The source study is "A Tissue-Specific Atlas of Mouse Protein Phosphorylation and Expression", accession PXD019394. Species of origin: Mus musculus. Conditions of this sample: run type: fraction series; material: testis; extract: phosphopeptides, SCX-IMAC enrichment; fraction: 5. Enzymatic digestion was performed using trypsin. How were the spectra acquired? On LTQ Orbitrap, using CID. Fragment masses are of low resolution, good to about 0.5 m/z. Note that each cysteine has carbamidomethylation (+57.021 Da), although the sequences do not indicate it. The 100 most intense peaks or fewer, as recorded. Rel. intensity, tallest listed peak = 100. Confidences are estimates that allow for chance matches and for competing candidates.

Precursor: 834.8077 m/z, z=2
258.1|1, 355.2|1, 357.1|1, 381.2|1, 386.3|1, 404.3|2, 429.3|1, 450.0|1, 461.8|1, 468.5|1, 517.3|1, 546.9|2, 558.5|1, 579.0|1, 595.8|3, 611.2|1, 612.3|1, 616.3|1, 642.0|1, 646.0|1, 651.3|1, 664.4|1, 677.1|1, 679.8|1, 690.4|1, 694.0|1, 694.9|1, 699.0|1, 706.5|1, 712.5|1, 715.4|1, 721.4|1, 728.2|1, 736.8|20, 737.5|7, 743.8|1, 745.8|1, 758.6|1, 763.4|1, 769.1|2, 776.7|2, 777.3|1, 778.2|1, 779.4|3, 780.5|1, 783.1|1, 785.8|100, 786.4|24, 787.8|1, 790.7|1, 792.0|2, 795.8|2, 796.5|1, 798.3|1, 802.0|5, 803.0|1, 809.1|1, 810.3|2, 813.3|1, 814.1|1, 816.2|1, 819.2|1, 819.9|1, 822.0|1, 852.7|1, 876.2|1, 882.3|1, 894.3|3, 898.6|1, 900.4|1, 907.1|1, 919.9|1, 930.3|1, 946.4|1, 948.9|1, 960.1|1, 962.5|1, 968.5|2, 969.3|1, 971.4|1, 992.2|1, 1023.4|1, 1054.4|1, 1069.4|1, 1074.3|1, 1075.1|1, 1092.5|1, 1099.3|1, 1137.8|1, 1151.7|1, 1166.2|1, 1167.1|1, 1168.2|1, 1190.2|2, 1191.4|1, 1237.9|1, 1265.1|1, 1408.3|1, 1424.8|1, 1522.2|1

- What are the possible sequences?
    (pyro)-QAS(ph)ES(ph)EDDFIKEK [secure, 99%]

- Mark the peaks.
  595.8: y9^2+
779.4: y6
780.5: y6 isotope
785.8: precursor-H3PO4^2+
894.3: y7

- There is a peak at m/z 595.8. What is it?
  At m/z 595.8: y9^2+, corresponding to the last 9 residues (SEDDFIKEK), charge 2+.

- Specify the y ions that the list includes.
  y6, y7 and y9.

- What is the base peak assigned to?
  For m/z 785.8, the assignment is precursor-H3PO4^2+: the whole peptide after loss of phosphoric acid.

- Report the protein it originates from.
  Ubinuclein-1 (Ubn1, Q4G0F8), residues 171 to 183.